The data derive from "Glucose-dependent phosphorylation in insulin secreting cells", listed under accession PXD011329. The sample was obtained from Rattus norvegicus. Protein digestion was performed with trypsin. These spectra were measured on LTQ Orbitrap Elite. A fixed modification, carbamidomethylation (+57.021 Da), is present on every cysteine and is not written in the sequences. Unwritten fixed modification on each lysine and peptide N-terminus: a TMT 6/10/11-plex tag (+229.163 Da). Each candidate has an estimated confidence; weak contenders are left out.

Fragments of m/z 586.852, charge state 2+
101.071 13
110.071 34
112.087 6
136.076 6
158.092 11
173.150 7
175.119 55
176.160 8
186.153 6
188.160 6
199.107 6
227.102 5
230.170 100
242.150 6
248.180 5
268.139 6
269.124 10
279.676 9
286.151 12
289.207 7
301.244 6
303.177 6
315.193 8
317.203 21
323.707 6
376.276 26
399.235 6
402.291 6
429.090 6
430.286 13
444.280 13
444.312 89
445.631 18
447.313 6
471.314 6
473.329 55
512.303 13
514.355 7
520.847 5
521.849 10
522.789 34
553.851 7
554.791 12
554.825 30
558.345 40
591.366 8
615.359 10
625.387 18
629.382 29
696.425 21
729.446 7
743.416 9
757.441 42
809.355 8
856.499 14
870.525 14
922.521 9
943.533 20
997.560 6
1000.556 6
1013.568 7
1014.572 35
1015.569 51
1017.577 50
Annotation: imm Q = 101.07, imm R-NH3 = 112.09, y1-NH3 = 158.09, y1 = 175.12, intact tag = 230.17, y2-NH3 = 286.15, a1 = 289.21, y2 = 303.18, b1 = 317.20, y3-NH3 = 399.24, a2 = 402.29, b2 = 430.29, b3 = 558.35, y5 = 615.36, b4 = 629.38, a5 = 729.45, y6 = 743.42, b5 = 757.44, y7 = 856.50, b6 = 870.53
Top candidate: SLQAQLQR (99%)
Chemical formula: C47[13C]4H90N15[15N]O15; Share of listed intensity explained: 37%; Bonds covered: 7 of 7; Organism: Rattus norvegicus; Observed mass: 1171.689 Da; Order taken from the database: none